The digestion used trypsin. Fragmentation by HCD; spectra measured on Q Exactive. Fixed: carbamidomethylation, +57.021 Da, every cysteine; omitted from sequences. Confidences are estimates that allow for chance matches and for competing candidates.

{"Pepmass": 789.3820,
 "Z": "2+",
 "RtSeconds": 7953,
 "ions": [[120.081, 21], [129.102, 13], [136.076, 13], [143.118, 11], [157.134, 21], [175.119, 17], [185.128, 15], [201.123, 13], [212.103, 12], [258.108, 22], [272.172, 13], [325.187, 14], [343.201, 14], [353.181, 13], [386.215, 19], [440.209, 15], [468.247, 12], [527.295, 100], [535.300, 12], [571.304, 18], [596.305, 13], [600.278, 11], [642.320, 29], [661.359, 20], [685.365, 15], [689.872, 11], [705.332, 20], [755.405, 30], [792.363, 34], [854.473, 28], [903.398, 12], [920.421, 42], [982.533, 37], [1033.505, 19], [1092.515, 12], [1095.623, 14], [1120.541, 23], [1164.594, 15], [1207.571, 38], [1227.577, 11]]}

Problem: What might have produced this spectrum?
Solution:
1. EAGLSSIQSGFDNPR (0.99)

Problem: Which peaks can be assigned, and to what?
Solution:
* 175.12 = y1
* 272.17 = y2
* 386.22 = y3
* 705.33 = y6
* 792.36 = y7
* 920.42 = y8
* 1033.51 = y9
* 1120.54 = y10
* 1207.57 = y11
* 258.11 = b3
* 903.40 = y8-NH3
* 353.18 = b4-H2O
* 440.21 = b5-H2O
* 120.08 = immonium F
Probably co-isolated: GAAGPELQVIDPSPAR [z=2] - y5 527.30, b7 596.31, y6 642.32, y7 755.41, y8 854.47, y9 982.53, y10 1095.62